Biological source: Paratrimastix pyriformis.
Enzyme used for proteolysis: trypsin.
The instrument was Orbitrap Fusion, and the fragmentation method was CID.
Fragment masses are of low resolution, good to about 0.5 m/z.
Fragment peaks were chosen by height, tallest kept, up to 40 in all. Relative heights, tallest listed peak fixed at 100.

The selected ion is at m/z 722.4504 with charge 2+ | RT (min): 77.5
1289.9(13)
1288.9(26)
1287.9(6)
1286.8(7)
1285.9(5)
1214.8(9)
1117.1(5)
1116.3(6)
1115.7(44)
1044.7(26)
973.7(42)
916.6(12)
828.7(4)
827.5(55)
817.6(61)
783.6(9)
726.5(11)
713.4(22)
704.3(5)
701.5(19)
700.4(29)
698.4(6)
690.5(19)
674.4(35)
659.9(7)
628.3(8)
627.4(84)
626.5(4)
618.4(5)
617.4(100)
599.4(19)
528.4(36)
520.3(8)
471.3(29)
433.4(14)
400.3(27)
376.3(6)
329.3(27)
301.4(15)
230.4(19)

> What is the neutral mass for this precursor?
The value is 1442.886 Da, the product of (m/z − 1.00728) and 2.

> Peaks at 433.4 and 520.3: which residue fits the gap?
A residue mass of 87.0, that of serine (S), matches the observed gap of 86.9.

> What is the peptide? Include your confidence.
[+229.1629]-VAAGVVTPSGK[+229.1629]
Reliability: firm
Next best: none

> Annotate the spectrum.
mz,ion
301.4,a1
329.3,b1
376.3,y1
400.3,b2
433.4,y2
471.3,b3
520.3,y3
528.4,b4
599.4,y4-H2O or a5
617.4,y4
618.4,y4 M+1
627.4,b5
628.3,b5 M+1
698.4,a6
700.4,y5-H2O
713.4,p-H2O++
726.5,b6
817.6,y6
827.5,b7
828.7,b7 M+1
916.6,y7
973.7,y8
1044.7,y9
1115.7,y10

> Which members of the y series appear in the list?
y1, y2, y3, y4, y6, y7, y8, y9 and y10.

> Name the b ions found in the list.
b1, b2, b3, b4, b5, b6 and b7.